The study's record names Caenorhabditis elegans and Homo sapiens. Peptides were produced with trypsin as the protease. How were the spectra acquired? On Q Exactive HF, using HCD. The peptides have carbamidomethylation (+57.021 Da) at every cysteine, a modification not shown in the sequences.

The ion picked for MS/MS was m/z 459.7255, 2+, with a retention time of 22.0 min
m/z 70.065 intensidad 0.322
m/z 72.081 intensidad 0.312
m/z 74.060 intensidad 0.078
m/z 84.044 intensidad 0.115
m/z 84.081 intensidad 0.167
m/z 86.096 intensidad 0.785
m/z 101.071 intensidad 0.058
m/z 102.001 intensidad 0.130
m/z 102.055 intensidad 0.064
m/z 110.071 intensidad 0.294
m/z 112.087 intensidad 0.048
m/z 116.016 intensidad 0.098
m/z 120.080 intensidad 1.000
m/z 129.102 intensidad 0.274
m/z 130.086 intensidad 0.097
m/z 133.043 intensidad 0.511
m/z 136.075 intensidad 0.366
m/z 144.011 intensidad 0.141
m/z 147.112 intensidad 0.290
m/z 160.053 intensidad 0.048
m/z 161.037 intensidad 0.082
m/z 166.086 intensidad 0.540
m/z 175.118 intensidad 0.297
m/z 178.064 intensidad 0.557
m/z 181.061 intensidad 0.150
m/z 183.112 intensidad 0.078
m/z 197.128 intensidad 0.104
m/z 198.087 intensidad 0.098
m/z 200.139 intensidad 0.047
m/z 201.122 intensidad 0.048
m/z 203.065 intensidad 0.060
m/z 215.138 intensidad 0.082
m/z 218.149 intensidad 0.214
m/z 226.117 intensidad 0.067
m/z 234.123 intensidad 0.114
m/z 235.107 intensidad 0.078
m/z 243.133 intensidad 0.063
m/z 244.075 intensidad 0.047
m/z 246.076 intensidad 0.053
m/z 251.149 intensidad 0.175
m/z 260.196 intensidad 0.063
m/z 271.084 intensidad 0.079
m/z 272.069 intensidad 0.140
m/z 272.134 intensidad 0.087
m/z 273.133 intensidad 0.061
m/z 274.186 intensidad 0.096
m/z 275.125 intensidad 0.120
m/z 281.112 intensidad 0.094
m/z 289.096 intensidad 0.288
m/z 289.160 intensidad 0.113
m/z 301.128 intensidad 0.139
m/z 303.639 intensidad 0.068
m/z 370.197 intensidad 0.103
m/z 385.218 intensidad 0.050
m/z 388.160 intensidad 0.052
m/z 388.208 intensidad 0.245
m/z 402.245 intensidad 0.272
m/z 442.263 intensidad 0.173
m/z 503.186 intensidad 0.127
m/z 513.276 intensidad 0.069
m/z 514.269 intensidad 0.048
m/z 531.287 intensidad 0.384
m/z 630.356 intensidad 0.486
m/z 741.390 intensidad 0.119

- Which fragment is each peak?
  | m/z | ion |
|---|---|
| 175.118 | y1 |
| 289.160 | y2 |
| 402.245 | y3 |
| 531.287 | y4 |
| 630.356 | y5 |
| 289.096 | b2 |
| 388.160 | b3 |
| 272.134 | y2-NH3 |
| 385.218 | y3-NH3 |
| 513.276 | y4-H2O |
| 741.390 | y6-NH3 |
| 271.084 | b2-H2O |
| 272.069 | b2-NH3 |
| 133.043 | a1 |
| 72.081 | immonium V |
| 84.044 | immonium E-H2O |
| 86.096 | immonium L/I |
| 101.071 | immonium Q |
| 102.055 | immonium E |
| 112.087 | immonium R-NH3 |

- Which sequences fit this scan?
  CQVELNR
How sure: confident, 99%

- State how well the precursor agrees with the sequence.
  That is an error of -2.7 ppm, since the calculated m/z is 459.7267.

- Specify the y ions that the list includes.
  y1, y2, y3, y4 and y5.

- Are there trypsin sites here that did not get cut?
  No site was missed.